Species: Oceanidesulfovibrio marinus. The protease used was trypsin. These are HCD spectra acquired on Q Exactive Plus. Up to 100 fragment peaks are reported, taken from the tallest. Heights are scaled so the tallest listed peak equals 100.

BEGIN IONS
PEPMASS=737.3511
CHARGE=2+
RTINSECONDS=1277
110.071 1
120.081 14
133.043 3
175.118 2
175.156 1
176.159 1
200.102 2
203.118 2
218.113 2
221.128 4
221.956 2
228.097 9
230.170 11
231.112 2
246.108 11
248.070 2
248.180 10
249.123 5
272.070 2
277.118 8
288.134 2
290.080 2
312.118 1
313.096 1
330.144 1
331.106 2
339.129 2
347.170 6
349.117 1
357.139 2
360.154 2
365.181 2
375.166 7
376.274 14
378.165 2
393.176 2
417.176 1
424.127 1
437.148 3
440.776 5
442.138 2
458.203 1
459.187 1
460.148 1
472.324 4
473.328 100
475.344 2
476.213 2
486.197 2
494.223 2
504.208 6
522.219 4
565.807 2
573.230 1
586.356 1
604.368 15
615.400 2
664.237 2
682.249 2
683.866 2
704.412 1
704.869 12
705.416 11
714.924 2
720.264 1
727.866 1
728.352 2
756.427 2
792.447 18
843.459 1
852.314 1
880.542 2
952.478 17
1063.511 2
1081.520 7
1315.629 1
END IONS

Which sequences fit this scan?
1. SGTFEC[Carbamidomethyl]STMPK[TMT6plex] [0.99]

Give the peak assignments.
imm F = 120.08, imm C(cam) = 133.04, a3+ = 218.11, internal TF-CO = 221.13, b3-H2O+ = 228.10, whole tag = 230.17, internal TF-H2O = 231.11, b3+ = 246.11, internal C[Carbamidomethyl]S = 248.07, internal TF = 249.12, internal EC[Carbamidomethyl]-H2O = 272.07, internal FE = 277.12, internal EC[Carbamidomethyl] = 290.08, internal C[Carbamidomethyl]ST-H2O = 331.11, internal C[Carbamidomethyl]ST = 349.12, internal TFE-H2O = 360.15, a4+ = 365.18, b4-H2O+ = 375.17, y1+ = 376.27, internal TFE = 378.17, b4+ = 393.18, internal STMP = 417.18, internal FEC[Carbamidomethyl] = 437.15, y2+ = 473.33, a5+ = 494.22, b5-H2O+ = 504.21, b5+ = 522.22, y3-H2O+ = 586.36, y3+ = 604.37, b6-H2O+ = 664.24, b6+ = 682.25, y4+ = 705.42, y5+ = 792.45, b8-H2O+ = 852.31, y6+ = 952.48, y7-H2O+ = 1063.51, y7+ = 1081.52

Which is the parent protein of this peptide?
Glucose-6-phosphate 1-dehydrogenase (zwf, A0A6P1ZBF2), residues 16 to 26.

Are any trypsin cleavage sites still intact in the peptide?
None present.